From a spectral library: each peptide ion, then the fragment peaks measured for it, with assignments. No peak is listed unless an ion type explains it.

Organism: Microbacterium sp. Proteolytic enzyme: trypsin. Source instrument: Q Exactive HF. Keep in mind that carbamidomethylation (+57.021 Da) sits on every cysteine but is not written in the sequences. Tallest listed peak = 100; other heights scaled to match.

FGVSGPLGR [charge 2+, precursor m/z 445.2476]
72.08	92	V immonium
86.10	56	L/I immonium
120.08	95	F immonium
175.12	14	y1
187.11	12	VS internal
205.10	39	b2
499.30	32	y5
586.33	100	y6
Conf.: very strong

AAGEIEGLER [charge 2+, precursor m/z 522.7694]
86.10	59	L/I immonium
115.09	81	a2
143.08	78	b2
175.12	29	y1
187.07	26	GE internal
200.10	18	b3
301.15	17	a4
329.15	18	b4
474.27	100	y4
603.31	68	y5
716.40	63	y6
902.46	85	y8
Conf.: very strong